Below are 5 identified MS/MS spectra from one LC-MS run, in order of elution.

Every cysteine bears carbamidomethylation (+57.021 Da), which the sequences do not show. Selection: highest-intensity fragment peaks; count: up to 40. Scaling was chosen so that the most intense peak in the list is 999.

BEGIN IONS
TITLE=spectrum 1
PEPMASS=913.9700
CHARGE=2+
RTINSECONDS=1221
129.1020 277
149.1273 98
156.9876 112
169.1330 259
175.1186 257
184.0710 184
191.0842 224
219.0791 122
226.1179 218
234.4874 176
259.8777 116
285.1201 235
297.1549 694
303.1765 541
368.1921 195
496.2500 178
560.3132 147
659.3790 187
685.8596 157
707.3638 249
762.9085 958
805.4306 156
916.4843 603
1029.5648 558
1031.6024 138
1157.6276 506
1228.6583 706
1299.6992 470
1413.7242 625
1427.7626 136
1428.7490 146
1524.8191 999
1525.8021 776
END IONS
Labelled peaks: {"y1": 175.1186, "y2": 303.1765, "y4": 560.3132, "y5": 659.3790, "y7": 916.4843, "y8": 1029.5648, "y9": 1157.6276, "y10": 1228.6583, "y11": 1299.6992, "y13": 1427.7626, "y14": 1524.8191, "y14^2+": 762.9085, "b2-H2O": 184.0710, "b3-H2O": 285.1201, "internal PGA": 226.1179, "internal PGAA": 297.1549, "internal PGAAA": 368.1921, "internal PGAAAQ": 496.2500}
Peptide candidates:
* (carb)-ASTPGAAAQIQEVKEQR: high
Calculated mass: 1825.9282 Da

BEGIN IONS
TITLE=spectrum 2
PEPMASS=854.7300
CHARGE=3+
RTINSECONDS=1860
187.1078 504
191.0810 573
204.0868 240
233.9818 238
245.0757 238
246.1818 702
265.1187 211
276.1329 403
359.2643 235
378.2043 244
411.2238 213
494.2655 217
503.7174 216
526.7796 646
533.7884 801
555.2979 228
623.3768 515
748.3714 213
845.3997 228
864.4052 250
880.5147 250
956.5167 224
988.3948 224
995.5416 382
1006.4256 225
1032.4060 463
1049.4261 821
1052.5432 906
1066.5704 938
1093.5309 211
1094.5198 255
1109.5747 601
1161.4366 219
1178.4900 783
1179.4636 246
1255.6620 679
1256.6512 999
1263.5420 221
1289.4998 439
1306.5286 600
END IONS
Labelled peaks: {"y2": 246.1818, "y3": 359.2643, "y5": 623.3768, "y7": 880.5147, "y8": 995.5416, "y9": 1109.5747, "y9^2+": 555.2979, "y10": 1256.6512, "b1": 191.0810, "b8": 1049.4261, "b10": 1306.5286, "y12-H2O^2+": 748.3714, "b8-NH3": 1032.4060, "b9-NH3": 1161.4366, "b10-NH3": 1289.4998, "internal ED": 245.0757, "internal TY": 265.1187, "internal QF": 276.1329, "internal TYL": 378.2043}
Peptide candidates:
* (carb)-FQNDRTEDEQFNDEKTYLVK: high
Calculated mass: 2561.1670 Da

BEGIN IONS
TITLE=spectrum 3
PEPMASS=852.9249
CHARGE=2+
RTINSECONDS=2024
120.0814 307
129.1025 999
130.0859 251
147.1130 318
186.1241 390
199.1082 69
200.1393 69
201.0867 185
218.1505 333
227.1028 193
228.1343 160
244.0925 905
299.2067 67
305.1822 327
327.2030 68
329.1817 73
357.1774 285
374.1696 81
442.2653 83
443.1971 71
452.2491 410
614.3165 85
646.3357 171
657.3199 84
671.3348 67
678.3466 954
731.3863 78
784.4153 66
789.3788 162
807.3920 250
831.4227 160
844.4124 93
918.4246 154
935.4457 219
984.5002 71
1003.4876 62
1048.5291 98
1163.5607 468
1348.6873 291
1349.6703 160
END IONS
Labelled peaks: {"y1": 147.1130, "y2": 218.1505, "y3": 305.1822, "y4": 452.2491, "y6": 678.3466, "y7": 807.3920, "y8": 935.4457, "y9": 1048.5291, "y10": 1163.5607, "y11^2+": 646.3357, "y12": 1348.6873, "y13^2+": 731.3863, "b2": 244.0925, "b3": 357.1774, "b6": 657.3199, "y1-H2O": 129.1025, "y1-NH3": 130.0859, "y2-H2O": 200.1393, "y7-H2O": 789.3788, "y8-NH3": 918.4246, "a3": 329.1817, "p-NH3^2+": 844.4124, "internal GK": 186.1241, "internal EP-CO": 199.1082, "internal EP": 227.1028, "internal LGK": 299.2067, "internal PEF": 374.1696, "immonium F": 120.0814}
Peptide candidates:
* (carb)-AELGKDLQEPEFSAK: high
Calculated mass: 1703.8366 Da

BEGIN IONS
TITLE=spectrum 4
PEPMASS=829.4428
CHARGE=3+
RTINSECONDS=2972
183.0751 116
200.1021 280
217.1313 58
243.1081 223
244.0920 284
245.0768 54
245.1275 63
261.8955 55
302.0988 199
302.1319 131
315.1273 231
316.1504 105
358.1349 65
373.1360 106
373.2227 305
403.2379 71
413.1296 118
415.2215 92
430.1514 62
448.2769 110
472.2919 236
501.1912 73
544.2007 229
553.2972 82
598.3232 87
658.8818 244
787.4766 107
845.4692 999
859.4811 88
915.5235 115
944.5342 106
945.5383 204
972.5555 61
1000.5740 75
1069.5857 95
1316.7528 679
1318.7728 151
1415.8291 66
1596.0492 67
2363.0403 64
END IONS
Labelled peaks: {"y4": 448.2769, "y8": 845.4692, "y9": 944.5342, "y12": 1316.7528, "y12^2+": 658.8818, "y13": 1415.8291, "y17^2+": 915.5235, "y19^2+": 1000.5740, "b2": 243.1081, "b3": 358.1349, "b5": 544.2007, "internal PF-CO": 217.1313, "internal QD": 244.0920, "internal DE": 245.0768, "internal PF": 245.1275, "internal DEG": 302.0988, "internal SDV": 302.1319, "internal LSD": 316.1504, "internal QDE": 373.1360, "internal PFK": 373.2227, "internal LSDV": 415.2215, "internal VPFK": 472.2919, "internal PGKDTV": 598.3232}
Peptide candidates:
* (carb)-AQDEGLLSDVVPFKVPGKDTVTK: fairly high
Calculated mass: 2485.3064 Da

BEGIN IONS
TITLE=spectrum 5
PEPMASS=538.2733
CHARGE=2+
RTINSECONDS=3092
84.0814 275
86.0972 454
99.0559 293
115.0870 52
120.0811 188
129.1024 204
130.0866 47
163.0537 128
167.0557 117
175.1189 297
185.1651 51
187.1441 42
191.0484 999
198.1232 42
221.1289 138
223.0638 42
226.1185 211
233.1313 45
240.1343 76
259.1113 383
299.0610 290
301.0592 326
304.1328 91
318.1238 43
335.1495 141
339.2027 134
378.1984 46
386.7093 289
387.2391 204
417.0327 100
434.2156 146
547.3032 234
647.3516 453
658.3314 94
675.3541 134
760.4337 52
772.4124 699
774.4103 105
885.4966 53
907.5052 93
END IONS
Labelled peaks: {"y1": 175.1189, "y2": 335.1495, "y3": 434.2156, "y4": 547.3032, "y5": 675.3541, "y6": 772.4124, "y6^2+": 386.7093, "y7": 885.4966, "b1": 191.0484, "b2": 304.1328, "y2-NH3": 318.1238, "y5-NH3": 658.3314, "y6-NH3^2+": 378.1984, "b2-CH4SO": 240.1343, "a1": 163.0537, "internal PQ-CO": 198.1232, "internal PQ": 226.1185, "internal LPQ": 339.2027, "immonium L/I": 86.0972}
Peptide candidates:
* (carb)-M(ox)LPQLVCR: high
Calculated mass: 1074.5314 Da

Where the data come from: Sample: Homo sapiens. Recorded for this sample: material: lung tissue; clinical group: adjacent non-tumor lung; method: label-free LC-MS/MS, Q Exactive, basic reversed-phase fractionation; fraction: bRPLC fraction 03. Protein cleavage by trypsin. Fragment ions were generated by HCD.